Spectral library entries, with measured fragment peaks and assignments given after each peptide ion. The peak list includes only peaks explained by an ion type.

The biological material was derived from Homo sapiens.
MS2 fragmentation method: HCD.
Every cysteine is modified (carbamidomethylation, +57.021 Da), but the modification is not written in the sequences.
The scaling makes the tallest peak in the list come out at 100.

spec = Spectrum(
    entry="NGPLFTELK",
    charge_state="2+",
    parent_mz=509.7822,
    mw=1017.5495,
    mass_to_charge=[120.081, 127.087, 129.102, 130.086, 144.077, 147.113, 155.081, 172.072, 183.149, 211.144, 242.186, 252.098, 260.197, 269.124, 358.213, 360.155, 365.182, 371.228, 378.166, 389.239, 424.250, 490.287, 491.249, 500.776, 588.302, 619.344, 637.356, 750.439, 847.491, 904.510],
    abundance=[5, 9, 10, 8, 11, 16, 10, 11, 23, 12, 4, 29, 35, 11, 4, 9, 7, 9, 9, 6, 40, 41, 5, 5, 8, 8, 100, 49, 31, 9],
    ion=["F immonium", "int. GP-CO", "y1-H2O", "y1-NH3", "a2", "y1", "int. GP", "b2", "int. PL-CO", "int. PL", "y2-H2O", "b3-NH3", "y2", "b3", "int. PLF", "int. FTE-H2O", "b4-NH3", "y3-H2O", "int. FTE", "y3", "y7(2+)", "y4", "int. LFTE", "prec-H2O(2+)", "int. PLFTE", "y5-H2O", "y5", "y6", "y7", "y8"]
)
Confidence: 0.99

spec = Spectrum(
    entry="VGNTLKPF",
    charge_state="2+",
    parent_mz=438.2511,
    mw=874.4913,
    mass_to_charge=[120.080, 129.102, 157.097, 172.071, 188.102, 216.097, 226.154, 242.185, 255.108, 263.138, 271.139, 273.118, 311.170, 329.183, 351.202, 379.712, 386.202, 391.232, 467.261, 504.316, 605.363, 719.406, 758.415, 759.404, 776.428],
    abundance=[6, 65, 31, 5, 5, 16, 8, 18, 20, 100, 8, 21, 12, 12, 23, 5, 18, 28, 6, 14, 7, 8, 8, 11, 17],
    ion=["F immonium", "a2", "b2", "int. GN", "int. NT-CO", "int. NT", "int. KP", "int. LK", "int. GNT-H2O", "y2", "b3", "int. GNT", "int. NTL-H2O", "int. NTL", "y6-H2O(2+)", "y7-H2O(2+)", "int. GNTL", "y3", "b5-H2O", "y4", "y5", "y6", "y7-H2O", "y7-NH3", "y7"]
)
Confidence: 0.99

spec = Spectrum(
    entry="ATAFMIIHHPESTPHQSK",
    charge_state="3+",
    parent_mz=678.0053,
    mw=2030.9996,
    mass_to_charge=[110.071, 120.081, 129.102, 145.097, 147.113, 155.081, 173.092, 226.119, 364.235, 574.274, 596.318, 642.804, 755.893, 821.411, 894.945, 1010.488],
    abundance=[37, 82, 77, 41, 35, 19, 50, 41, 16, 19, 42, 34, 19, 46, 37, 100],
    ion=["H immonium", "F immonium", "y1-H2O", "a2", "y1", "b2-H2O", "b2", "b3-H2O", "int. IIH", "y10(2+)", "y5", "y11(2+)", "y13(2+)", "y14(2+)", "y15(2+)", "y9"]
)
Confidence: 0.99

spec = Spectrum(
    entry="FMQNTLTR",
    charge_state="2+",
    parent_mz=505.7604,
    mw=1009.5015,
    mass_to_charge=[120.081, 175.119, 243.109, 251.121, 259.140, 260.106, 276.166, 279.116, 357.699, 366.703, 389.252, 407.176, 423.711, 432.226, 490.298, 586.332, 587.316, 604.342, 714.389, 715.376, 732.400, 846.416, 863.440],
    abundance=[31, 8, 3, 54, 3, 5, 13, 8, 12, 2, 9, 3, 4, 4, 15, 2, 5, 45, 8, 28, 100, 3, 22],
    ion=["F immonium", "y1", "int. QN", "a2", "y2-NH3", "int. MQ", "y2", "b2", "y6-H2O(2+)", "y6(2+)", "y3", "b3", "y7-NH3(2+)", "y7(2+)", "y4", "y5-H2O", "y5-NH3", "y5", "y6-H2O", "y6-NH3", "y6", "y7-NH3", "y7"]
)
Confidence: 0.99

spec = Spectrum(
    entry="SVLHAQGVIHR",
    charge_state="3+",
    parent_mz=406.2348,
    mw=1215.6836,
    mass_to_charge=[110.072, 156.593, 159.113, 175.119, 187.108, 209.104, 213.135, 223.155, 251.150, 295.151, 306.508, 312.178, 322.188, 390.728, 425.262, 437.253, 450.249, 450.745, 459.257, 508.287, 515.799, 524.333, 565.334, 581.353, 692.390, 693.370, 709.411, 763.427, 780.448, 792.437],
    abundance=[35, 6, 100, 31, 20, 15, 10, 12, 51, 5, 5, 29, 13, 5, 57, 7, 7, 6, 57, 6, 33, 5, 5, 32, 7, 21, 30, 7, 70, 6],
    ion=["H immonium", "y2(2+)", "a2", "y1", "b2", "int. HA", "y3(2+)", "int. LH-CO", "int. LH", "y2-NH3", "y8(3+)", "y2", "int. LHA", "y7(2+)", "y3", "b4", "int. LHAQ", "y8-NH3(2+)", "y8(2+)", "b5", "y9(2+)", "y4", "y10(2+)", "y5", "y6-NH3", "b7", "y6", "y7-NH3", "y7", "b8"]
)
Confidence: 0.99